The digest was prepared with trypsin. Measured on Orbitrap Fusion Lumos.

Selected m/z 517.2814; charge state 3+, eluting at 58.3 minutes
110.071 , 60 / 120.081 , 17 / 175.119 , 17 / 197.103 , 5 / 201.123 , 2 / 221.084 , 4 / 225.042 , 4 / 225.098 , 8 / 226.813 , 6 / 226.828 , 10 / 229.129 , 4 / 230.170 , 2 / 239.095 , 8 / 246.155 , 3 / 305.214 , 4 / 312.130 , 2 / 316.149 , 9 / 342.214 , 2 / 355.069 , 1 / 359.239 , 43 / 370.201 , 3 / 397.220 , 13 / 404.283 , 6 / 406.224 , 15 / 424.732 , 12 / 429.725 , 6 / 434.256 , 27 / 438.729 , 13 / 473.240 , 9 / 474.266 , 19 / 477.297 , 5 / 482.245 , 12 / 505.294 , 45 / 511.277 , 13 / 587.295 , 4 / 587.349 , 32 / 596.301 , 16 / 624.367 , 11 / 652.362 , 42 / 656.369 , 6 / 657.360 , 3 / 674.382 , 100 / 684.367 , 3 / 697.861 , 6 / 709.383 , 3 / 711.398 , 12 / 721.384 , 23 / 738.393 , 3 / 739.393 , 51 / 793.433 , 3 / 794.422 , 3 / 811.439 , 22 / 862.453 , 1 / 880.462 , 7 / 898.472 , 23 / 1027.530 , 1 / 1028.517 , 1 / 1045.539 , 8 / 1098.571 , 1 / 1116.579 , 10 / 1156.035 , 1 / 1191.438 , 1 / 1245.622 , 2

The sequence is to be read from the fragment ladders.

The uncharged mass of the precursor at m/z 517.2814 (3+) is 1548.822 Da.

The y ladder begins at 19.018 (water plus a proton) and is read from the C-terminus:
y1 175.119: +156.101 = R
y2 246.155: +71.036 = A
y3 359.239: +113.084 = L/I
y4 474.266: +115.027 = D
y5 587.349: +113.083 = L/I
y6 674.382: +87.033 = S
y7 811.439: +137.057 = H
y8 898.472: +87.033 = S
y9 1045.539: +147.067 = F
y10 1116.579: +71.040 = A
What is left from the last y ion to MH+: 433.25 = E with the terminal +304.21

b series, N-terminal residue first, counted from a proton (1.007):
b1 434.256: +433.249 = E with the terminal +304.21
b2 505.294: +71.038 = A
b3 652.362: +147.068 = F
b4 739.393: +87.031 = S

Record: peptide (tmtpro)-EAFSHSLDLAR, matched; mass 1548.822 Da, calculated. Telling L from I takes more than these masses.

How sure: 99%
Ion assignments:
m/z 110.071: imm. H
m/z 120.081: imm. F
m/z 175.119: y1
m/z 197.103: int SH-CO
m/z 201.123: int SL
m/z 225.098: int SH
m/z 229.129: y2-NH3
m/z 246.155: y2
m/z 305.214: tag ion
m/z 312.130: int SHS
m/z 316.149: int SLD
m/z 342.214: y3-NH3
m/z 359.239: y3
m/z 397.220: y7-H2O(2+)
m/z 406.224: y7(2+)
m/z 429.725: b5-H2O(2+)
m/z 434.256: b1
m/z 438.729: b5(2+)
m/z 473.240: b6-H2O(2+)
m/z 474.266: y4
m/z 477.297: a2
m/z 482.245: b6(2+)
m/z 505.294: b2
m/z 511.277: prec-H2O(3+)
m/z 587.295: b8-H2O(2+)
m/z 587.349: y5
m/z 596.301: b8(2+)
m/z 624.367: a3
m/z 652.362: b3
m/z 656.369: y6-H2O
m/z 657.360: y6-NH3
m/z 674.382: y6
m/z 711.398: a4
m/z 721.384: b4-H2O
m/z 739.393: b4
m/z 793.433: y7-H2O
m/z 794.422: y7-NH3
m/z 811.439: y7
m/z 880.462: y8-H2O
m/z 898.472: y8
m/z 1027.530: y9-H2O
m/z 1028.517: y9-NH3
m/z 1045.539: y9
m/z 1098.571: y10-H2O
m/z 1116.579: y10